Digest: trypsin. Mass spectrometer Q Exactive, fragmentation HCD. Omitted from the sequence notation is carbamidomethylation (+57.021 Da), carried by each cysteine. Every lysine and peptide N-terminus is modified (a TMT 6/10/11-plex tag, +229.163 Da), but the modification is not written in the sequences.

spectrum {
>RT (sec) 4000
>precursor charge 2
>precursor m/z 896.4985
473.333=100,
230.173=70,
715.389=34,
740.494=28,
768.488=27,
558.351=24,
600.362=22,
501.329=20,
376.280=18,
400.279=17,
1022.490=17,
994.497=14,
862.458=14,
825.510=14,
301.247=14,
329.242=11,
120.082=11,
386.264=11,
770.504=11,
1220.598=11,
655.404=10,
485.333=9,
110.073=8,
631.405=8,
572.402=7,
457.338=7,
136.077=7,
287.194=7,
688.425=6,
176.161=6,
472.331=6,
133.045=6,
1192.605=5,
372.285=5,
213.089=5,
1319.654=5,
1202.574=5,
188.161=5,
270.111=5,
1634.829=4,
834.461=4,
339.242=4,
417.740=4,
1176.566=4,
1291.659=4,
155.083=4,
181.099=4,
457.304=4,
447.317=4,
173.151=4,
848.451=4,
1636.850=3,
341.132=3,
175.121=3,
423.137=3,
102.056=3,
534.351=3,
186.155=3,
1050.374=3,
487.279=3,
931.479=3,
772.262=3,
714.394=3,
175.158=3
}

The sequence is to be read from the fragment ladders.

Precursor: m/z 896.4985; charge: 2+; neutral mass: 1790.982 Da.

y ions read from the C-terminal end; the starting point is water plus a proton (19.018):
y1 376.280: +357.262 = K(+229.16)
y2 473.333: +97.053 = P
y3 572.402: +99.069 = V
y5 770.504: +198.102 = a gap that could be P + T
Taking the last y ion from MH+ leaves 1021.49 = a gap that this step does not resolve

The b-ion series, read from the N-terminus, with a start of 1.007 (one proton):
b1 329.242: +328.235 = V with the terminal +229.16
b2 386.264: +57.022 = G
b3 485.333: +99.069 = V
b4 600.362: +115.029 = a gap consistent with D
b5 715.389: +115.027 = D
b6 862.458: +147.069 = F
b7 1022.490: +160.032 = C(+57.02)
b9 1220.598: +198.108 = a gap that could be P + T
b10 1319.654: +99.056 = V
What is left from the last b ion to MH+ less water: 454.33 = a gap that could be K(+229.16) + P

Putting the steps together: VGV(115.029 Da)DFC(198.108 Da)VPK. This is not a full sequence.

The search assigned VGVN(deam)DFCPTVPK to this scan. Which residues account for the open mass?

115.029: N(deam), 115.027 by calculation
198.108: PT, 198.100 by calculation
Total: 1790.964 Da calculated, 1790.982 Da from the precursor.

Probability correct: 0.99
Annotation: 473.333 y2; 230.173 tag ion; 715.389 b5; 600.362 b4; 376.280 y1; 1022.490 b7; 994.497 a7; 862.458 b6; 301.247 a1; 329.242 b1; 120.082 imm F; 386.264 b2; 770.504 y5; 1220.598 b9; 485.333 b3; 572.402 y3; 457.338 a3; 133.045 imm C(cam); 1192.605 a9; 1319.654 b10; 1202.574 b9-H2O; 834.461 a6; 423.137 int(DFC)